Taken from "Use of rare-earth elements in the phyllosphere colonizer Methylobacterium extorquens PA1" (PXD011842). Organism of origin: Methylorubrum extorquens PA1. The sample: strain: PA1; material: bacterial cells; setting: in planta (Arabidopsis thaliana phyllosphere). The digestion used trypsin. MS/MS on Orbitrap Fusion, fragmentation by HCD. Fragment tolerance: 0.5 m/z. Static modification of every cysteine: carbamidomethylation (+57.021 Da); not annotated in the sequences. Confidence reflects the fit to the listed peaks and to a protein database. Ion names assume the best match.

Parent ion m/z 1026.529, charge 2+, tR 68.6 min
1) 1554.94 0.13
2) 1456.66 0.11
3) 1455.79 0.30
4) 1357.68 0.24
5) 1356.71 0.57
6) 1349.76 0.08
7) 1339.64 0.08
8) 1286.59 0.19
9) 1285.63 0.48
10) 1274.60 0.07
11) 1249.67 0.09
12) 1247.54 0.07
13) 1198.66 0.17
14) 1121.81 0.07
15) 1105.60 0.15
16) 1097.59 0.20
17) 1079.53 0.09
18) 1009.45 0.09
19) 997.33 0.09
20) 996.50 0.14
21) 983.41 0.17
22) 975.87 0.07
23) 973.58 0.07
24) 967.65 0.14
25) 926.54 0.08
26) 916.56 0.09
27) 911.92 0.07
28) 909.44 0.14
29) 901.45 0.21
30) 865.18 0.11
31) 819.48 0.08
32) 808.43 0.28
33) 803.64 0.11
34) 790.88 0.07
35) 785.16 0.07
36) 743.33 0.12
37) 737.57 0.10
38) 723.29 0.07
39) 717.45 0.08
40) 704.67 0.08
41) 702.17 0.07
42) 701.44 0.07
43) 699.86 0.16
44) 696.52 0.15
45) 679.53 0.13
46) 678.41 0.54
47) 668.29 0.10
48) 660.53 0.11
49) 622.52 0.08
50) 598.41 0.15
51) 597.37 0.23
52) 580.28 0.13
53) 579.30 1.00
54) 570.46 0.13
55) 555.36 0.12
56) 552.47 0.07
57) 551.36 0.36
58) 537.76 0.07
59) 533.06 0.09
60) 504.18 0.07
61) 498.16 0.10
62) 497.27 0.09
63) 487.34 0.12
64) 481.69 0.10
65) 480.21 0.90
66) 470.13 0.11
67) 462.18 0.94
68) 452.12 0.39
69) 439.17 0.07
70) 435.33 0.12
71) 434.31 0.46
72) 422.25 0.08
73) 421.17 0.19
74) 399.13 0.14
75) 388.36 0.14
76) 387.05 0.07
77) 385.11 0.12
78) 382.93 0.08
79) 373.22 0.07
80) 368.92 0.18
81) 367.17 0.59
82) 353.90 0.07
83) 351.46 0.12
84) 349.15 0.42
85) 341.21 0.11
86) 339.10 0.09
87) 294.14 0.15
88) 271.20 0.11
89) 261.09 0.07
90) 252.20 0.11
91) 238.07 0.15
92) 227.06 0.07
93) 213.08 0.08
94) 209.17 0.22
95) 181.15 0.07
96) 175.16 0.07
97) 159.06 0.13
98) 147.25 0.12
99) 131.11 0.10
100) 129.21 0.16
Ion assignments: y1 +K at 147.25, y2 +F at 294.14, y5 +SGL at 551.36, y7 +EQ at 808.43, y8 +T at 909.44, y9 +S at 996.50, y10 +T at 1097.59, y11 +T at 1198.66, y12 +S at 1285.63, y13 +A at 1356.71, y14 +V at 1455.79, y15 +V at 1554.94, b2 +EP at 227.06, b4 +AS at 385.11, b5 +I at 498.16, b6 +V at 597.37, b7 +V at 696.52, y1-H2O at 129.21, y10-H2O at 1079.53, y13-NH3 at 1339.64, b2-H2O at 209.17, b4-H2O at 367.17, b5-H2O at 480.21, b6-H2O at 579.30, b7-H2O at 678.41, y5 iso1 at 552.47, b6-H2O iso1 at 580.28, y9 iso1 at 997.33, y12 iso1 at 1286.59, y13 iso1 at 1357.68, y14 iso1 at 1456.66
Match: EPASIVVASTTSTEQSGLFK, probability 99%
Elemental formula: C89H146N22O33 | Theoretical neutral mass: 2051.0423 Da | Cleavages seen: 14 of 19 | Neutral mass: 2051.043 Da | Order not shown by the fragments: E1-P2, A3-S4, E14-Q15, S16-L18